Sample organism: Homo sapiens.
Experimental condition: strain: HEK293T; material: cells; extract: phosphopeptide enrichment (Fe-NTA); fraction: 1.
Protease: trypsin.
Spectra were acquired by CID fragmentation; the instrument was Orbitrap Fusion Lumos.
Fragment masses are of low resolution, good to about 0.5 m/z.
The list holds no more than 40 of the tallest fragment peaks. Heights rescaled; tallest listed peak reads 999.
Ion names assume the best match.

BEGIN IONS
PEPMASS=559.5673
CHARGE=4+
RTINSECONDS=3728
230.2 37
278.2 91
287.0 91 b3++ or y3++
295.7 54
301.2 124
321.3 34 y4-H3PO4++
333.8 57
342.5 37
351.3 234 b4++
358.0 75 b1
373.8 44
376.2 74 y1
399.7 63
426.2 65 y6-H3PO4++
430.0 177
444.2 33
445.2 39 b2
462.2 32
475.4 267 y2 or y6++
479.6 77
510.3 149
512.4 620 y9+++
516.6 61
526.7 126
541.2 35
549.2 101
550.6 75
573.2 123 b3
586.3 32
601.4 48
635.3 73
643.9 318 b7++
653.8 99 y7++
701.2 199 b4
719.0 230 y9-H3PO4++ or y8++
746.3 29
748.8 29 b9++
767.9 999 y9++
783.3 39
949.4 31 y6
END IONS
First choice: [TMT6plex]-QSQQPMK[TMT6plex]PIS[Phospho]PVK[TMT6plex]
P(correct): 99%
Mods: a TMT 6/10/11-plex tag on the N-terminus, a TMT 6/10/11-plex tag on K7, phosphorylation on S10 and a TMT 6/10/11-plex tag on K13
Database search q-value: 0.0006
Protein match: TP53-binding protein 1 (TP53BP1, Q12888)
Residues: 1085-1097
Neutral mass: 2234.240 Da
Order not shown by the fragments: P5-M6, P8-I9, S10-V12